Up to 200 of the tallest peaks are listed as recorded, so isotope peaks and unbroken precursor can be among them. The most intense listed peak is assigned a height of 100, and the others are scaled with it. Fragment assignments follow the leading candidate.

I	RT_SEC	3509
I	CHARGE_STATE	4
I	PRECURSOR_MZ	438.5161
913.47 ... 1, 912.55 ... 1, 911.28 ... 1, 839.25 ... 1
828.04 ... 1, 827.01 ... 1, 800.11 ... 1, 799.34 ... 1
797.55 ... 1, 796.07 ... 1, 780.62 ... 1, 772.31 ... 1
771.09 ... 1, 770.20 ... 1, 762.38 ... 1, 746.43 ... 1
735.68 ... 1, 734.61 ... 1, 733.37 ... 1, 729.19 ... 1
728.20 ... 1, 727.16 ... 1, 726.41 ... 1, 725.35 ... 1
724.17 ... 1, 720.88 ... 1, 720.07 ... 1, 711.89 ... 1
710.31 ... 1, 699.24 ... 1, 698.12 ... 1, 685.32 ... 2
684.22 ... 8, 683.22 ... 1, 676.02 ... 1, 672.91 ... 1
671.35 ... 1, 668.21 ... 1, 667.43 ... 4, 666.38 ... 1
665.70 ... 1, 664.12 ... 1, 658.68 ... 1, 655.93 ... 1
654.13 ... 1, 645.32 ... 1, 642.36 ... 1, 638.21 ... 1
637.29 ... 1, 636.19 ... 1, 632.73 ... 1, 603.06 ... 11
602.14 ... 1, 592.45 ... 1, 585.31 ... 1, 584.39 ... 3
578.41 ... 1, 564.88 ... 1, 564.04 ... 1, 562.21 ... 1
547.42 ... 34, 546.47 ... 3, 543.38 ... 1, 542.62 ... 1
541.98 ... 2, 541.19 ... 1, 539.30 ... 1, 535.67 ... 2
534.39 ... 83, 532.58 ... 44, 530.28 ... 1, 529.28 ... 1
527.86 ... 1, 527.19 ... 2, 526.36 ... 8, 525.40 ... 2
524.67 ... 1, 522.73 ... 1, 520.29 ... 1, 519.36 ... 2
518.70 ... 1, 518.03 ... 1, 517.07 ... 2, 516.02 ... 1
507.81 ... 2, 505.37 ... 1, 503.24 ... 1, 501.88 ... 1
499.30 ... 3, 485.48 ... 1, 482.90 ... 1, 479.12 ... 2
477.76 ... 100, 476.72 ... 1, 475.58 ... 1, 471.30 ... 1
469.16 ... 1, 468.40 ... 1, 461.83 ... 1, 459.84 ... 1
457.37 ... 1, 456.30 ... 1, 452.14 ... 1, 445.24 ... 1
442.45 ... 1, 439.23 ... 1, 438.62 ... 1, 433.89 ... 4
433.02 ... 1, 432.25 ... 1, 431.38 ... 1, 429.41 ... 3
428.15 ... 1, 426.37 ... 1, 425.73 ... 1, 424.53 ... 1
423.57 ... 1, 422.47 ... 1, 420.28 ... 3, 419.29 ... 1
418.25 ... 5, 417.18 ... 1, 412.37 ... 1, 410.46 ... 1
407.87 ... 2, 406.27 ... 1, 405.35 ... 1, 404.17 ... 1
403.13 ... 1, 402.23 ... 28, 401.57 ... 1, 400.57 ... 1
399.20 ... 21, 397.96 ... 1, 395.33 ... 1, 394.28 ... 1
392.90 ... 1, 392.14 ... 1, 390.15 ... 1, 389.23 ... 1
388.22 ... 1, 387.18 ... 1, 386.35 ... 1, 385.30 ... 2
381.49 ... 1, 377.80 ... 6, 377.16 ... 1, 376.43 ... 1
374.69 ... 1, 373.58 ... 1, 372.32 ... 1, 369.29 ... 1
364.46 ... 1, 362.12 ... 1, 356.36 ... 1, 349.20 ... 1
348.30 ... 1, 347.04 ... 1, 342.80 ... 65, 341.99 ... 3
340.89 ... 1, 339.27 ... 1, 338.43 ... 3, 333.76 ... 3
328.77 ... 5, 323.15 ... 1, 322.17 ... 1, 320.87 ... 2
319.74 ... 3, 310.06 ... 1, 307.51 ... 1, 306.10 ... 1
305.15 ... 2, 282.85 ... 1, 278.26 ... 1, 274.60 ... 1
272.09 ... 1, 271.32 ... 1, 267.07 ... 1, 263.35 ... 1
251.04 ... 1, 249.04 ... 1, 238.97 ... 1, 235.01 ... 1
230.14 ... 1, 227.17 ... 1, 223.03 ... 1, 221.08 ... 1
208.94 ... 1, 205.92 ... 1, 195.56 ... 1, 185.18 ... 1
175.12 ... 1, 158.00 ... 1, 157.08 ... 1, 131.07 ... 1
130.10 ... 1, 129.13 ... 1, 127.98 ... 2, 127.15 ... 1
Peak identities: y(3)++ (377.80); y(5)++ (477.76); y(6)++ (534.39); y(7)++ (603.06); y(7)+++ (402.23); y(8)++ (667.43); b(1) (418.25); b(2) (547.42); b(3) (684.22); b(3)++ (342.80); b(4)++ (399.20); b(6)++ (499.30); b(1) iso1 (419.29); b(3) iso1 (685.32)
Shortlist:
- (tmtpro)-LEHLAEK(tmtpro)FR: secure, 99%
PTMs: a TMTpro tag on the N-terminus and a TMTpro tag on K7
Neutral mass: 1750.035 Da
Residues whose order the peaks leave open: A5-E6, K7-R9

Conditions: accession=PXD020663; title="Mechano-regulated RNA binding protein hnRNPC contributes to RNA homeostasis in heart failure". This one is from Homo sapiens. Proteolytic enzyme: trypsin. Fragment spectra were generated by CID and measured on Orbitrap Fusion Lumos. MS2 resolution: low (0.5 m/z tolerance).